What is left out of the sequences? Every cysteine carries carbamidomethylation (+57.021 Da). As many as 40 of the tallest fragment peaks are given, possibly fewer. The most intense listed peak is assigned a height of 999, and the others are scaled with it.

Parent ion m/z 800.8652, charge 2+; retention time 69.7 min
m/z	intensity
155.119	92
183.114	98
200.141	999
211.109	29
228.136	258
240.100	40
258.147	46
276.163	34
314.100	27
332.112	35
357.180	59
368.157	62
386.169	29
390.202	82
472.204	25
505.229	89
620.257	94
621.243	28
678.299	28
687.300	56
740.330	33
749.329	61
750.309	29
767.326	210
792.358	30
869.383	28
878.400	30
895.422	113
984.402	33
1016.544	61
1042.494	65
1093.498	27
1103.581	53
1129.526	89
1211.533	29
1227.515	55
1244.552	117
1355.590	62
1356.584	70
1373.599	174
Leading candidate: NIEDSFKFDDNEK, 0.99
Mods: none
Error: +6.6 ppm
Explained intensity: 80%
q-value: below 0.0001
Order taken from the database: N1-I2, N11-K13
Peak identities: 200.14 a2; 211.11 b2-NH3; 228.14 b2; 258.15 y2-H2O; 314.10 internal EDS-H2O; 332.11 internal EDS; 357.18 b3; 390.20 y3; 472.20 b4; 505.23 y4; 620.26 y5; 678.30 y11-H2O^2+; 687.30 y11^2+; 767.33 y6; 792.36 prec-NH3^2+; 878.40 y7-NH3; 895.42 y7; 1042.49 y8; 1129.53 y9; 1211.53 b10; 1227.52 y10-NH3; 1244.55 y10; 1355.59 y11-H2O; 1356.58 y11-H2O isotope; 1373.60 y11

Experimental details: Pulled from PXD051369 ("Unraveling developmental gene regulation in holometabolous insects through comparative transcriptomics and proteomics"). Sample organism: Bombyx mori. Developmental time course of the silkworm Bombyx mori covering egg, larval, pupal and adult stages, profiled by paired proteomics and 3' RNA-seq from the same whole-animal samples. Five pooled replicates per timepoint were measured by label-free single-shot proteomics to characterise stage-specific protein dynamics and compare them with transcripts and with Drosophila melanogaster. Sample conditions: material: whole animal; time: egg, freshly laid (white); stage: egg. Peptides were produced with trypsin as the protease. Acquisition: HCD on Orbitrap Exploris 480.